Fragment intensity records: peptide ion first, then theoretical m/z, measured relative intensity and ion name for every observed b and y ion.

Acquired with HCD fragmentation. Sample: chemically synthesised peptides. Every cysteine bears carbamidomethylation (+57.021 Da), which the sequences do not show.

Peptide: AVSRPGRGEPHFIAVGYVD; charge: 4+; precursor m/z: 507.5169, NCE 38
134.045: 565 "y1+", 171.113: 58 "b2+", 233.113: 101 "y2+"
382.204: 275 "b11+++", 414.246: 43 "b4+", 431.227: 464 "b12+++"
455.746: 87 "b9++", 468.921: 188 "b13+++", 492.600: 275 "b14+++"
504.273: 43 "b10++", 544.630: 29 "b16+++", 572.802: 1000 "b11++"
646.336: 580 "b12++", 702.878: 217 "b13++", 738.397: 493 "b14++"
781.443: 14 "b8+", 787.931: 145 "b15++", 816.442: 710 "b16++"
897.974: 29 "b17++", 910.485: 29 "b9+"

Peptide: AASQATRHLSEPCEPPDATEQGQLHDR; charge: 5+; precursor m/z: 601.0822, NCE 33
143.081: 150 "b2+", 175.119: 650 "y1+", 214.106: 80 "y3++"
290.146: 140 "y2+", 412.212: 90 "b8++", 427.205: 450 "y3+"
429.209: 100 "b5+", 456.216: 270 "y12+++", 468.754: 150 "b9++"
488.567: 550 "y13+++", 491.739: 90 "y8++", 512.270: 260 "b10++"
540.289: 380 "y4+", 542.263: 190 "y9++", 576.791: 810 "b11++"
577.781: 350 "y10++", 578.274: 250 "b16+++", 625.318: 450 "b12++"
635.295: 200 "y11++", 668.347: 100 "y5+", 683.821: 690 "y12++"
686.358: 160 "b7+", 705.333: 500 "b13++", 725.369: 570 "y6+"
732.347: 1000 "y13++", 769.854: 640 "b14++", 823.417: 190 "b8+"
853.427: 300 "y7+", 936.501: 200 "b9+", 982.470: 240 "y8+"
1010.463: 70 "b19++", 1083.518: 150 "y9+", 1152.576: 420 "b11+"
1154.555: 280 "y10+"

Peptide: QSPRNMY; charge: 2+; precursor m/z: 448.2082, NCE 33
182.081: 380 "y1+", 216.098: 60 "b2+", 292.151: 20 "b5++"
313.122: 30 "y2+", 340.663: 40 "y5++", 357.671: 220 "b6++"
384.179: 40 "y6++", 469.252: 40 "b4+", 583.266: 80 "y4+"
680.318: 1000 "y5+", 714.335: 40 "b6+", 767.350: 200 "y6+"

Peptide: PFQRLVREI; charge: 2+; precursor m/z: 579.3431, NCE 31
132.102: 419 "y1+", 245.128: 500 "b2+", 265.148: 113 "b4++"
417.246: 194 "y3+", 449.275: 1000 "b7++", 457.283: 258 "y7++"
513.796: 839 "b8++", 516.314: 161 "y4+", 529.288: 371 "b4+"
530.817: 177 "y8++", 629.398: 564 "y5+", 642.372: 226 "b5+"
741.441: 323 "b6+", 897.542: 355 "b7+"

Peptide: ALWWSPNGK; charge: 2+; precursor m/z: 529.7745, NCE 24
147.113: 20 "y1+", 185.128: 200 "b2+", 204.134: 20 "y2+"
371.208: 210 "b3+", 415.230: 130 "y4+", 437.714: 1000 "y7++"
494.256: 50 "y8++", 502.262: 440 "y5+", 557.287: 50 "b4+"
644.319: 30 "b5+", 688.341: 710 "y6+", 855.415: 10 "b7+"
874.421: 560 "y7+"

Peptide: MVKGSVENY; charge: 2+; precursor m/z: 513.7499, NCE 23
182.081: 1000 "y1+", 231.116: 420 "b2+", 296.124: 812 "y2+"
359.211: 58 "b3+", 366.191: 130 "b7++", 416.233: 14 "b4+"
423.213: 507 "b8++", 425.167: 116 "y3+", 503.265: 58 "b5+"
524.235: 29 "y4+", 602.333: 217 "b6+", 668.289: 43 "y6+"
731.376: 536 "b7+", 796.384: 406 "y7+", 845.419: 507 "b8+"
895.452: 130 "y8+"